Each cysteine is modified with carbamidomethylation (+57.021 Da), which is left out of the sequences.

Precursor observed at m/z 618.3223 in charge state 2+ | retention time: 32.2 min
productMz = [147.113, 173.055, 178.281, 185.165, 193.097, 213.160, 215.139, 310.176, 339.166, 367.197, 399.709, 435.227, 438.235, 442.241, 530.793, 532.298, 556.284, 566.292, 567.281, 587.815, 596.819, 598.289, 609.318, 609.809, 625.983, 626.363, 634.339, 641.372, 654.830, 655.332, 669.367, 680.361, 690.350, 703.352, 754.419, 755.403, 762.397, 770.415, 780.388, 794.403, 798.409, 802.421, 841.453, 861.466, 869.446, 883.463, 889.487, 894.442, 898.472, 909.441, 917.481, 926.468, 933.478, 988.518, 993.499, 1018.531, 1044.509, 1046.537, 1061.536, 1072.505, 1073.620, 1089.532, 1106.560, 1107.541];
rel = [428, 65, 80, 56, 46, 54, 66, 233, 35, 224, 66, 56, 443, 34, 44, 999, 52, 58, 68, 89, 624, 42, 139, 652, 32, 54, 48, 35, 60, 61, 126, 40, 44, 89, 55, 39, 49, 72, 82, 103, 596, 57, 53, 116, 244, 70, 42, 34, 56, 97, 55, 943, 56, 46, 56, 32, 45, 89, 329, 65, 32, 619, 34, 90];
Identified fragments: 147.113: y1+ | 310.176: y2+ | 367.197: y3+ | 438.235: y4+ | 567.281: y5+ | 680.361: y6+ | 794.403: y7+ | 532.298: y9++ | 173.055: b1+ | 442.241: b3+ | 556.284: b4+ | 669.367: b5+ | 798.409: b6+ | 399.709: b6++ | 869.446: b7+ | 435.227: b7++ | 926.468: b8+ | 1089.532: b9+ | 933.478: y8-NH3+ | 909.441: b8-NH3+ | 1072.505: b9-NH3+ | 641.372: a5+ | 770.415: a6+ | 841.453: a7+ | 898.472: a8+ | 1061.536: a9+ | 609.318: precursor-H2O++ | 609.809: precursor-NH3++
Possible identities:
1. (carb)-ELRNLEAGYK (85%)
Molecular formula: C53H86N16O18
Theoretical neutral mass: 1234.6306 Da
Precursor error: -0.4 ppm
Share of listed intensity explained: 73%
Backbone bonds with an ion: 8 of 9
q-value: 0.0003
Protein: Ubiquitin carboxyl-terminal hydrolase 53 (USP53, Q70EK8)
Species: Homo sapiens
Observed mass: 1234.630 Da

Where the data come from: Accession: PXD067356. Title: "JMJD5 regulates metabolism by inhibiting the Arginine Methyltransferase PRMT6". Species listed for the study: Homo sapiens and Mus musculus. Recorded for this sample: genotype: JMJD5 catalytically dead mutant. Enzymatic digestion was performed using trypsin. The fragmentation method was HCD, and the measurements were made on Orbitrap Fusion Lumos.